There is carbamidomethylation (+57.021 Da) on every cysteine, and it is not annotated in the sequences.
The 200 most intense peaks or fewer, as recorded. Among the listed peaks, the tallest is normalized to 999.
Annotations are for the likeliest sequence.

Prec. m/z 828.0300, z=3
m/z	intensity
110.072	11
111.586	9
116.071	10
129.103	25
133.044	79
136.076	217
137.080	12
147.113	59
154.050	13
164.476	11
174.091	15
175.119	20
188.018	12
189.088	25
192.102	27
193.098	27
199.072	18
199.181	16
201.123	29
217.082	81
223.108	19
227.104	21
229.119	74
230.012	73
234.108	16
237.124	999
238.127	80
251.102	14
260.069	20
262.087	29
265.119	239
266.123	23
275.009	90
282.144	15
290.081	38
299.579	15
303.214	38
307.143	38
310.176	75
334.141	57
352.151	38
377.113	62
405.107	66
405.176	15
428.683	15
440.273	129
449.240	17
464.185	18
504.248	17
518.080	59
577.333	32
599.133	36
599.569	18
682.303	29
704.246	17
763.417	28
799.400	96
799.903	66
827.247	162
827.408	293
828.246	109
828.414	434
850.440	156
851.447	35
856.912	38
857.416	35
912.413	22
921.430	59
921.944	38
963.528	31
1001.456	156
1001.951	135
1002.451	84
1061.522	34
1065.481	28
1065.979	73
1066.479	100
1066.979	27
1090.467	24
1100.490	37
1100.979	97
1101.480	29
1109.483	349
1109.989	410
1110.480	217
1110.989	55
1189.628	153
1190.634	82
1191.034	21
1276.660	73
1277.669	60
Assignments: 147.113 [y1], 303.214 [y2], 440.273 [y3], 577.333 [y4], 763.417 [y5], 850.440 [y6], 963.528 [y7], 1189.628 [y9], 1276.660 [y10], 799.400 [y13++], 856.912 [y14++], 921.430 [y15++], 1001.456 [y16++], 1065.979 [y17++], 1109.483 [y18++], 1191.034 [y19++], 265.119 [b2], 352.151 [b3], 129.103 [y1-H2O], 1100.490 [y18-H2O++], 1100.979 [y18-NH3++], 334.141 [b3-H2O], 237.124 [a2], 189.088 [int(SE-CO)], 199.072 [int(SE-H2O)], 201.123 [int(IS)], 217.082 [int(SE)], 223.108 [int(YS-CO)], 227.104 [int(PE)], 251.102 [int(YS)], 262.087 [int(EC-CO)], 290.081 [int(EC)], 377.113 [int(SEC)], 405.107 [int(CED)], 110.072 [imm H], 133.044 [imm C(cam)], 136.076 [imm Y], 137.080 [imm Y iso1], 238.127 [a2 iso1], 266.123 [b2 iso1], 799.903 [y13++ iso1], 851.447 [y6 iso1], 857.416 [y14++ iso1], 1001.951 [y16++ iso1], 1002.451 [y16++ iso2], 1066.479 [y17++ iso1], 1066.979 [y17++ iso2], 1101.480 [y18-NH3++ iso1], 1109.989 [y18++ iso1], 1190.634 [y9 iso1], 1277.669 [y10 iso1]
Sequence: TYSECEDGTYSPEISWHHRK, 0.99
Chemical formula: C107H152N30O37S
Precursor error: +1.1 ppm
Bond coverage: 16 of 19
Source protein: Phosphatidylserine synthase 1 (PTDSS1, P48651)
Residues: 415-434
Organism: Homo sapiens

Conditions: Sample source (organism): Homo sapiens. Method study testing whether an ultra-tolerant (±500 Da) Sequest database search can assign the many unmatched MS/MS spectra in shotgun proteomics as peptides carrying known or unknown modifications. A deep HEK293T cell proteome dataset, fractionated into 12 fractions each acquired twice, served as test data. The sample: strain: HEK293T; material: cells; method: Q Exactive, data-dependent MS/MS. The protease used was trypsin. Dissociation method: HCD.